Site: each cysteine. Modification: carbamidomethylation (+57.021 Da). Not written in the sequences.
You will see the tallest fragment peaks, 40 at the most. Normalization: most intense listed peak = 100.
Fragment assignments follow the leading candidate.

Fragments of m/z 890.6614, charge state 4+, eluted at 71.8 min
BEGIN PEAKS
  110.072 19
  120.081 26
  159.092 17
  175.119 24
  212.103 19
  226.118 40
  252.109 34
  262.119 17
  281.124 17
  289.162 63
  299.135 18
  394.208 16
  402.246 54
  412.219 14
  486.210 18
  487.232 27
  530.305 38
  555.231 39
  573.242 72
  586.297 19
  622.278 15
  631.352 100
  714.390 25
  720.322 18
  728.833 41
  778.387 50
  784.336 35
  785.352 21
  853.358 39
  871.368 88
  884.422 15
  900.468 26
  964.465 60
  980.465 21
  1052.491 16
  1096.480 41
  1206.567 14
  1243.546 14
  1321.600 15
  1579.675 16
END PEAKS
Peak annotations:
175.119	y(1) +R
289.162	y(2) +N
402.246	y(3) +I
530.305	y(4) +Q
631.352	y(5) +T
778.387	y(6) +M[Oxidation]
964.465	y(7) +W
1206.567	y(9) +NQ
1321.600	y(10) +D
1579.675	y(12) +EE
980.465	y(16)^2
1052.491	y(18)^2 +SG
252.109	b(2) +HN
486.210	b(4) +SF
573.242	b(5) +S
784.336	b(7) +PN
871.368	b(8) +S
1096.480	b(10) +PQ
1243.546	b(11) +F
622.278	b(11)^2
728.833	b(13)^2 +NV
714.390	y(6)-CH4SO
900.468	y(7)-CH4SO
555.231	b(5)-H2O
853.358	b(8)-H2O
720.322	b(13)-NH3^2
212.103	int. PN
226.118	int. PQ
262.119	int. FN
281.124	int. SPN-H2O
299.135	int. SPN
487.232	int. PQFN
586.297	int. PQFNV
110.072	immonium H
120.081	immonium F
159.092	immonium W
Candidate sequences:
- HNSFSPNSPQFNVSGPGLLEEDNQWM[Oxidation]TQINR: 99%
Mods: oxidation on M26
Molecular formula: C153H227N45O52S
Calculated mass: 3558.6222 Da
Error: -1.6 ppm
Matched intensity: 95%
Bonds covered: 19 of 30
Protein: N-terminal EF-hand calcium-binding protein 1 (NECAB1, Q8N987)
Residues: 190-220
Taxon: Homo sapiens
Observed mass: 3558.616 Da
Order not shown by the fragments: H1-N2, S3-F4, P6-N7, P9-Q10, N12-V13, S14-G15, P16-L19, N23-Q24

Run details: The origin of the sample is Homo sapiens. Protease: trypsin. For these spectra the fragmentation method was HCD.